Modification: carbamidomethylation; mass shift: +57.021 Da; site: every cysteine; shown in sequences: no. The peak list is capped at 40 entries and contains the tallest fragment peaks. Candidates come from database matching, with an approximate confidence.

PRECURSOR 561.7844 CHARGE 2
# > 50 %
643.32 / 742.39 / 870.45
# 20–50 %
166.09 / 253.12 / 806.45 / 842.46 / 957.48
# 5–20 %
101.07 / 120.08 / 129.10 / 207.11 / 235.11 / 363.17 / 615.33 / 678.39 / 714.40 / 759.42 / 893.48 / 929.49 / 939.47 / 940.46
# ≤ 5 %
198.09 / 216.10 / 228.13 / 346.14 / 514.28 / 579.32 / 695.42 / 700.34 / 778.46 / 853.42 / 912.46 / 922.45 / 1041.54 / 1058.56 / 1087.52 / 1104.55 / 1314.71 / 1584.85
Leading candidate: M[+15.9949]PRLEVQSF
Match confidence: 0.99
Mods: oxidation on M1 | Elemental formula: C49H79N13O15S | Monoisotopic mass: 1121.5539 Da | Precursor error: +0.3 ppm | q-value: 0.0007 | Protein: 1-phosphatidylinositol 3-phosphate 5-kinase (PIKFYVE, Q9Y2I7) | Neutral mass: 1121.554 Da
Peak annotations:
- imm Q, 101.07
- imm F, 120.08
- y1, 166.09
- internal QS-H2O, 198.09
- internal QS, 216.10
- internal VQ, 228.13
- y2-H2O, 235.11
- y2, 253.12
- y3-H2O, 363.17
- b4, 514.28
- b5-CH4SO, 579.32
- a5, 615.33
- b5, 643.32
- b6-CH4SO, 678.39
- a6, 714.40
- b6, 742.39
- b7-CH4SO, 806.45
- a7, 842.46
- b7-NH3, 853.42
- b7, 870.45
- b8-CH4SO, 893.48
- a8, 929.49
- b8-H2O, 939.47
- b8-NH3, 940.46
- b8, 957.48

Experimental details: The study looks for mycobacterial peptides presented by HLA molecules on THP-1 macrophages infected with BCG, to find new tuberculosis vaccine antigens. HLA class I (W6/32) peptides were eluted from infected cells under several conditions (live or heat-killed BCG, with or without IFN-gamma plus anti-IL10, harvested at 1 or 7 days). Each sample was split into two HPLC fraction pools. Experimental condition: organism: Homo sapiens infected with Mycobacterium bovis BCG; strain: THP-1; material: macrophage-like cells (PMA-differentiated); treatment: infection with BCG-GFP; extract: HLA class I-bound peptides (W6/32 immunoprecipitation); fraction: pooled even HPLC fractions. No digest: the peptides were measured without adding a protease. MS/MS acquired on Orbitrap Fusion Lumos.